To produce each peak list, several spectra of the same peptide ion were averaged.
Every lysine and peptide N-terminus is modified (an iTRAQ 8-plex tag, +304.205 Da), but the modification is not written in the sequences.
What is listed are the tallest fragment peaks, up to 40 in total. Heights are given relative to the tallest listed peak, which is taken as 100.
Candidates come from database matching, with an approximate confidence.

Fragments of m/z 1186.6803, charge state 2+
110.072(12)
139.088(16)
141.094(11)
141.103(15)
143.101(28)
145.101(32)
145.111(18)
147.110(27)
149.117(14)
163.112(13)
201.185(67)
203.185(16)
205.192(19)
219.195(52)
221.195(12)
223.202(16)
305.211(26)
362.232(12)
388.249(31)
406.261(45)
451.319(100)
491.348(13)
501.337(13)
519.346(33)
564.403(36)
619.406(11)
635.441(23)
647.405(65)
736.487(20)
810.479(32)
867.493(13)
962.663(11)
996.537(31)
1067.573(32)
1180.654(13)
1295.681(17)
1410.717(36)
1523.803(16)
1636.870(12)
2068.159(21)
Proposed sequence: TLQYGEALDDLLTAIK
Confidence in the match: very strong
Modifications: only the fixed ones | Monoisotopic mass: 2371.3460 Da | Cleavages seen: 15 of 15 | Taxon: Escherichia coli | Residues the ladder does not order: none
Peaks accounted for:
451.319,y1
564.403,y2
635.441,y3
736.487,y4
962.663,y6
406.261,b1
519.346,b2
647.405,b3
810.479,b4
867.493,b5
996.537,b6
1067.573,b7
1180.654,b8
1295.681,b9
1410.717,b10
1523.803,b11
1636.870,b12
501.337,b2-H2O
491.348,a2
619.406,a3
305.211,intact tag

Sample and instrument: This one is from Escherichia coli. The spectra were recorded with HCD fragmentation.